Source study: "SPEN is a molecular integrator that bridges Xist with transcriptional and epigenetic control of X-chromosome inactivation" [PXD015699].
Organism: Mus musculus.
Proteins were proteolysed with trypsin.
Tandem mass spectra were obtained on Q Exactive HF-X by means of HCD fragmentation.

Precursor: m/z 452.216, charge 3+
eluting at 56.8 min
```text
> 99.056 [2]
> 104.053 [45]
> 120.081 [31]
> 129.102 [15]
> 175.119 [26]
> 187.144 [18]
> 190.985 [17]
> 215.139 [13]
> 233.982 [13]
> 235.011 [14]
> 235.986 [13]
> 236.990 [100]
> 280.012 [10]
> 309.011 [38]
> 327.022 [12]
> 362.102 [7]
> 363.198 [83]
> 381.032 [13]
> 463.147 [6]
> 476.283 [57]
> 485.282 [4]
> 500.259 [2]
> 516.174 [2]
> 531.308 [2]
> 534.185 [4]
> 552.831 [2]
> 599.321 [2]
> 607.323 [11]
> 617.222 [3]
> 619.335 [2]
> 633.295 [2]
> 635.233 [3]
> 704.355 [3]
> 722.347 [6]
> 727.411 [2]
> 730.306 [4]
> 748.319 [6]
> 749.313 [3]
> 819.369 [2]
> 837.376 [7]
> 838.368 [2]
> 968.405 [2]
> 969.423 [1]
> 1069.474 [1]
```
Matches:
1. ITATMDDMLSTR: firm
PTMs: none; Intensity explained: 49%; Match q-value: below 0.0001; Species: Mus musculus; Precursor neutral mass: 1353.626 Da; Order not shown by the fragments: I1-T2, T4-M5, S10-T11
Matched peaks:
```text
> 99.056 [2] unassigned
> 104.053 [45] imm. M
> 120.081 [31] unassigned
> 129.102 [15] unassigned
> 175.119 [26] y1
> 187.144 [18] a2
> 190.985 [17] unassigned
> 215.139 [13] b2
> 233.982 [13] unassigned
> 235.011 [14] unassigned
> 235.986 [13] unassigned
> 236.990 [100] unassigned
> 280.012 [10] unassigned
> 309.011 [38] unassigned
> 327.022 [12] unassigned
> 362.102 [7] int(MDD)
> 363.198 [83] y3
> 381.032 [13] unassigned
> 463.147 [6] int(TMDD)
> 476.283 [57] y4
> 485.282 [4] unassigned
> 500.259 [2] b5-H2O
> 516.174 [2] unassigned
> 531.308 [2] unassigned
> 534.185 [4] unassigned
> 552.831 [2] unassigned
> 599.321 [2] unassigned
> 607.323 [11] y5
> 617.222 [3] unassigned
> 619.335 [2] unassigned
> 633.295 [2] b6
> 635.233 [3] unassigned
> 704.355 [3] unassigned
> 722.347 [6] y6
> 727.411 [2] unassigned
> 730.306 [4] b7-H2O
> 748.319 [6] b7
> 749.313 [3] unassigned
> 819.369 [2] y7-H2O
> 837.376 [7] y7
> 838.368 [2] unassigned
> 968.405 [2] unassigned
> 969.423 [1] unassigned
> 1069.474 [1] y9
```